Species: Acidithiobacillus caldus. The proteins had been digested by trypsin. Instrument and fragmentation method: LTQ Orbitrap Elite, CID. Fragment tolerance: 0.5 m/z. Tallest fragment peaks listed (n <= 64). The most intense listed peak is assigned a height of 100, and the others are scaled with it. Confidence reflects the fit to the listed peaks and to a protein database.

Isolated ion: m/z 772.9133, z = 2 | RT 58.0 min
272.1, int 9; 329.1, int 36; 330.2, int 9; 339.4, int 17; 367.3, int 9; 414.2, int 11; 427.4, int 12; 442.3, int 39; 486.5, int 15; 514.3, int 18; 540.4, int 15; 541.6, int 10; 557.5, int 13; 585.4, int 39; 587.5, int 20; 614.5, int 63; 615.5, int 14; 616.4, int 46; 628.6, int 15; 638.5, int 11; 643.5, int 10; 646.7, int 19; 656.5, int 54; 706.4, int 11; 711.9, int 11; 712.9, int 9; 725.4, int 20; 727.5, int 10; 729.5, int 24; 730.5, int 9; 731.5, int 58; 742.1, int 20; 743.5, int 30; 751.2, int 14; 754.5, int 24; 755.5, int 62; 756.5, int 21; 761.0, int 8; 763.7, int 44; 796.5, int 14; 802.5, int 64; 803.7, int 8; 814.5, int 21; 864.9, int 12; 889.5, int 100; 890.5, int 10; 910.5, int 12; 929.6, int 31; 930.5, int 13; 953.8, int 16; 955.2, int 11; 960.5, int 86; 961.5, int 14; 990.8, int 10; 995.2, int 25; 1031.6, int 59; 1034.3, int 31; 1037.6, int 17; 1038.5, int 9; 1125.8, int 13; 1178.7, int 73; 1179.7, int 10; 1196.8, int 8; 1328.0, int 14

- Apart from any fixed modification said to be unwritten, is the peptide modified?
  Modifications to report: none.

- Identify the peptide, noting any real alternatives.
  GPLVFAASADPVAMAK
Conf.: 99%

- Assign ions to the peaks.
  [(616.4, "y6+"), (731.5, "y7+"), (802.5, "y8+"), (889.5, "y9+"), (960.5, "y10+"), (1031.6, "y11+"), (1178.7, "y12+"), (367.3, "b4+"), (514.3, "b5+"), (585.4, "b6+"), (656.5, "b7+"), (743.5, "b8+"), (814.5, "b9+"), (929.6, "b10+"), (1125.8, "b12+"), (1196.8, "b13+"), (638.5, "b7-H2O+"), (725.4, "b8-H2O+"), (796.5, "b9-H2O+"), (557.5, "a6+"), (763.7, "prec-H2O++"), (803.7, "y8+ 13C"), (890.5, "y9+ 13C"), (930.5, "b10+ 13C"), (961.5, "y10+ 13C"), (1179.7, "y12+ 13C")]

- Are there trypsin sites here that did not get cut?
  Count: 0.

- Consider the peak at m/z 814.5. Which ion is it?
  You are looking at b9+ at m/z 814.5, which corresponds to the first 9 residues (GPLVFAASA), charge 1+.

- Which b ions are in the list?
  b4, b5, b6, b7, b8, b9, b10, b12 and b13.

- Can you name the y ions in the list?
  y6, y7, y8, y9, y10, y11 and y12.